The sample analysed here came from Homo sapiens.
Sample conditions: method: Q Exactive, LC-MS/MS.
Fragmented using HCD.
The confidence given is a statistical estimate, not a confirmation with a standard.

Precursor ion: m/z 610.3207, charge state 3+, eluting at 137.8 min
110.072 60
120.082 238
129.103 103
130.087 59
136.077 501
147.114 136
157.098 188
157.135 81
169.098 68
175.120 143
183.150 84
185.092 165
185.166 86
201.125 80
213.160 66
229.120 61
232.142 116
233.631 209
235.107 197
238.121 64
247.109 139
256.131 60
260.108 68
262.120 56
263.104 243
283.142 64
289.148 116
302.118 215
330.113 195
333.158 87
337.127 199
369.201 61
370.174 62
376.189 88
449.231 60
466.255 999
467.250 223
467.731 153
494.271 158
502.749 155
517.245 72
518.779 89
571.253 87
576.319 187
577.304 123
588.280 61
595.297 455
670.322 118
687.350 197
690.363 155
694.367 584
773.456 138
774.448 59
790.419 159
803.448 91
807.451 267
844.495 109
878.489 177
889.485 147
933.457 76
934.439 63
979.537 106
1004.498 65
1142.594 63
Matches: {"SPANFAVYTALVEPHGR": 0.98}
PTMs: none | Molecular formula: C83H125N23O24 | Intensity explained: 63% | Protein match: Serine hydroxymethyltransferase, cytosolic (SHMT1, P34896) | Order taken from the database: S1-P2
Fragment ions: 110.072 imm H, 120.082 imm F, 136.077 imm Y, 157.098 a(2), 169.098 int PA, 175.120 y(1), 185.092 b(2), 185.166 int LV-CO, 201.125 int VE-CO, 213.160 int LV, 229.120 int VE, 232.142 y(2), 233.631 y(4)++, 238.121 b(3)-H2O, 256.131 b(3), 262.120 int NF, 283.142 int PAN, 289.148 y(5)-H2O++, 333.158 int ANF, 369.201 y(3), 370.174 b(4), 449.231 y(4)-NH3, 466.255 y(4), 517.245 b(5), 571.253 b(6)-NH3, 588.280 b(6), 595.297 y(5), 670.322 b(7)-NH3, 687.350 b(7), 694.367 y(6), 790.419 y(7)-NH3, 807.451 y(7), 878.489 y(8), 933.457 b(9)-H2O, 934.439 b(9)-NH3, 979.537 y(9), 1004.498 b(10)-H2O, 1142.594 y(10)